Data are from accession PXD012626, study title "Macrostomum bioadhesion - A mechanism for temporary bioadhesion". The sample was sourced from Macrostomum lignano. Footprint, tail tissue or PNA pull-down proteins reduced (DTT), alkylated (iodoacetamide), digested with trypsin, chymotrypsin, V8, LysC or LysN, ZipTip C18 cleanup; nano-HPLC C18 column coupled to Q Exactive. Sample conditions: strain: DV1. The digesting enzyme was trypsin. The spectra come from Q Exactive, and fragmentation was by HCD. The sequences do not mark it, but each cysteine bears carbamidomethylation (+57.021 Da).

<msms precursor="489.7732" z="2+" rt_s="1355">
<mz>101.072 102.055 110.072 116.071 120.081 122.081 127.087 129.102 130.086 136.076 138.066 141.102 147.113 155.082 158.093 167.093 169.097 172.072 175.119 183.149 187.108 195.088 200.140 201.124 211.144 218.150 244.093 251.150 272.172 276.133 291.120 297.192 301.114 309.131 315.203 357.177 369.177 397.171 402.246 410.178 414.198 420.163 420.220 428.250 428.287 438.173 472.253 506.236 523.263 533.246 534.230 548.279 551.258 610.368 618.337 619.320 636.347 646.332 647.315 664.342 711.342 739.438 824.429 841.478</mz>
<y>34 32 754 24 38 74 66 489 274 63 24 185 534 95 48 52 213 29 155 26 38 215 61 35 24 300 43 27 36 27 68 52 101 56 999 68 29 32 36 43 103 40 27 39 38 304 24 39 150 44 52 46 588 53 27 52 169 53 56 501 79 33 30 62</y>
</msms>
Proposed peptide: HGNELIPAK (0.99)
Mods: none | Molecular formula: C43H71N13O13 | Monoisotopic mass: 977.5294 Da | Precursor mass error: +2.5 ppm | Share of listed intensity explained: 84% | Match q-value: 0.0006 | Order not fixed by the main ion series: none
Annotated peaks: 102.055: imm. E, 110.072: imm. H, 129.102: y1-18, 130.086: y1-17, 141.102: int(PA-28), 147.113: y1, 167.093: a2, 169.097: int(PA), 172.072: int(GN), 183.149: int(IP-28), 195.088: b2, 200.140: y2-18, 201.124: y2-17, 211.144: int(IP), 218.150: y2, 244.093: int(NE), 276.133: b5^2, 291.120: b3-18, 297.192: y3-18, 301.114: int(GNE), 309.131: b3, 315.203: y3, 357.177: int(NEL), 410.178: a4, 414.198: int(GNEL), 420.163: b4-18, 428.287: y4, 438.173: b4, 523.263: a5, 533.246: b5-18, 534.230: b5-17, 551.258: b5, 636.347: a6, 646.332: b6-18, 647.315: b6-17, 664.342: b6, 841.478: y8